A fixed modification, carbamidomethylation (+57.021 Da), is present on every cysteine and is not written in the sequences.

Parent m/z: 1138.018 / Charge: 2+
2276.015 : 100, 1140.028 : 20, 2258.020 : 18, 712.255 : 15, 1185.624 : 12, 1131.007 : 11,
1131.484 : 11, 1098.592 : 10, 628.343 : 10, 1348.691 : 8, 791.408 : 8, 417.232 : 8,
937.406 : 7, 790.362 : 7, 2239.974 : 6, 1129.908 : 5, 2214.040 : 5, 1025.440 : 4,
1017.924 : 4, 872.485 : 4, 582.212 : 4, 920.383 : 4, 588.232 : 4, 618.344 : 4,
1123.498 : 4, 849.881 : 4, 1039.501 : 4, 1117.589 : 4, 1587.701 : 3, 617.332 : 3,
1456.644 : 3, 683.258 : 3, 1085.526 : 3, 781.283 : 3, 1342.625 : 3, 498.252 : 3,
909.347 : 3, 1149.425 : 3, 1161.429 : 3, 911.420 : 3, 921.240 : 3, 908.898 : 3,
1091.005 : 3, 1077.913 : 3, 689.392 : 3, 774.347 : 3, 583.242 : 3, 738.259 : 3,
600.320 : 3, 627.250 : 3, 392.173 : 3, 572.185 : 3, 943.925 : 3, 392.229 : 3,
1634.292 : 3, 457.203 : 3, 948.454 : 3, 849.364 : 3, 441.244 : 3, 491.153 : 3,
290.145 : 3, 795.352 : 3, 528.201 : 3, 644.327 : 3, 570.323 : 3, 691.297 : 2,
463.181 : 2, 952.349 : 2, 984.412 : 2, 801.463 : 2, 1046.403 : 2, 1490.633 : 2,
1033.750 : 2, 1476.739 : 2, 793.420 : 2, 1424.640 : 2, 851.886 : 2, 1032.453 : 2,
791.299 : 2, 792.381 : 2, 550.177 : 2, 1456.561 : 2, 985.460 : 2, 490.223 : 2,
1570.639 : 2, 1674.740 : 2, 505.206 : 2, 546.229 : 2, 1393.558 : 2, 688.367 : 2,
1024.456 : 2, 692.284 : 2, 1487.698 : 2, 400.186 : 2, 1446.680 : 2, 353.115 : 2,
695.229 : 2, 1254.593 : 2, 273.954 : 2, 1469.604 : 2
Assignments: y5 = 617.332; y6 = 688.367; y7 = 801.463; y8 = 872.485; y10 = 1098.592; y11 = 1185.624; y12 = 1348.691; y13 = 1476.739; b6 = 712.255; y3-NH3 = 400.186; y5-NH3 = 600.320; b4-CH4SO = 463.181; b6-NH3 = 695.229; b7-H2O = 781.283; b8-H2O = 909.347; b13-H2O = 1456.561; b14-NH3 = 1570.639
Rank 1: YM[Oxidation]ESNASQYSPEALASIQNR - 0.90
Modifications: oxidation on M2
Elemental formula: C95H147N27O36S
Share of listed intensity explained: 16%
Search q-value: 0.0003
Source protein: EF-hand domain-containing protein 1 (Efhc1, Q9D9T8)
Residues: 515-534
Measured neutral mass: 2274.021 Da

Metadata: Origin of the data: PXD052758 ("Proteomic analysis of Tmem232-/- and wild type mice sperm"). The sample material stems from Mus musculus. The digestion used trypsin. The instrument was timsTOF Pro. The peak lists were processed by MaxQuant, which moves fragments of known charge to their 1+ m/z.